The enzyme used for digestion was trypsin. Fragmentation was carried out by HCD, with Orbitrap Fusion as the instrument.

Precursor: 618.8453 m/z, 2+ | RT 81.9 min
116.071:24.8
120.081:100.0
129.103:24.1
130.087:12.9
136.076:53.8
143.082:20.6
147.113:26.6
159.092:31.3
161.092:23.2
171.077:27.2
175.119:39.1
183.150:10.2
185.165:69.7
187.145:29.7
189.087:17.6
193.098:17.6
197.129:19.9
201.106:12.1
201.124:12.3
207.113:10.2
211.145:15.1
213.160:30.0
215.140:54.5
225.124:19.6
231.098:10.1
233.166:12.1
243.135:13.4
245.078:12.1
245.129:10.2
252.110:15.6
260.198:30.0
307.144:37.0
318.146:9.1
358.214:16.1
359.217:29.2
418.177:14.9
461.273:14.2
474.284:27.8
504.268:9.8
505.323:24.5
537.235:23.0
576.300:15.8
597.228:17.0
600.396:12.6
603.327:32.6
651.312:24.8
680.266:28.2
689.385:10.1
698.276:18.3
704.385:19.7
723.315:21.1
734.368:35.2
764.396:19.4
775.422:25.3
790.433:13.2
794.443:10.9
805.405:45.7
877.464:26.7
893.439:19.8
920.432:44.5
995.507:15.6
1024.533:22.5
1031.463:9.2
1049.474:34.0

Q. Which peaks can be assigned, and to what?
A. F immonium = 120.081, a2 = 185.165, b2 = 213.160, y2 = 260.198, y8 = 877.464, y1 = 147.113, y1-18 = 129.103, y9 = 1024.533, y5 = 576.300, y4 = 461.273, y7 = 790.433, y1-17 = 130.087, y6 = 689.385

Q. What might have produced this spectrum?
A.
#1 VLFSTIDNSIK (0.99)

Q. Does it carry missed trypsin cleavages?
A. None.

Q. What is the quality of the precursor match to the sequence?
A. A theoretical m/z of 618.8454 puts the error at -0.1 ppm.